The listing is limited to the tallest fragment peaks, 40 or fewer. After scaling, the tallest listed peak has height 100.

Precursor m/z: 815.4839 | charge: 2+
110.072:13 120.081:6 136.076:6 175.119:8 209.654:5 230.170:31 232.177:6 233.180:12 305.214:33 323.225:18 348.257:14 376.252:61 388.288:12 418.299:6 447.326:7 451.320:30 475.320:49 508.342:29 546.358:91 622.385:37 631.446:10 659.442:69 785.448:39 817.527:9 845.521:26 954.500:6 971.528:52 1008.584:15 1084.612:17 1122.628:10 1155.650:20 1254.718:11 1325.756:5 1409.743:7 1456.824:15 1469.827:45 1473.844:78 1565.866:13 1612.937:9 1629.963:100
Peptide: [TMTpro]-AVAIWYNGK[TMTpro] (99%)
Formula: C65[13C]14H122N14[15N]4O18; Calculated mass: 1628.9536 Da; Error: -0.2 ppm; Explained intensity: 72%; Cleavages seen: 8 of 8; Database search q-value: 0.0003; From protein: RNA-binding protein RO60 (TROVE2, A0A9F5MZ56); Position in protein: 151-159; Measured neutral mass: 1628.953 Da; Order not fixed by the main ion series: none
Interpreted peaks: imm(Y) = 136.076, whole tag = 305.214, a1 = 348.257, b1 = 376.252, a2 = 447.326, y1 = 451.320, b2 = 475.320, y2 = 508.342, b3 = 546.358, y3 = 622.385, a4 = 631.446, b4 = 659.442, y4 = 785.448, a5 = 817.527, b5 = 845.521, y5-NH3 = 954.500, y5 = 971.528, b6 = 1008.584, y6 = 1084.612, b7 = 1122.628, y7 = 1155.650, y8 = 1254.718, p = 1629.963

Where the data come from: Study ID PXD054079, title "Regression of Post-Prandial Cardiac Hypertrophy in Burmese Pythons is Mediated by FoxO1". Sample from Python bivittatus. Conditions of this sample: material: heart ventricle tissue; mixed: pooled feeding timepoints (TMT multiplex). Proteolytic enzyme: trypsin. Data acquired on Q Exactive HF-X. Charge deconvolution was applied to those fragments whose charge was readable.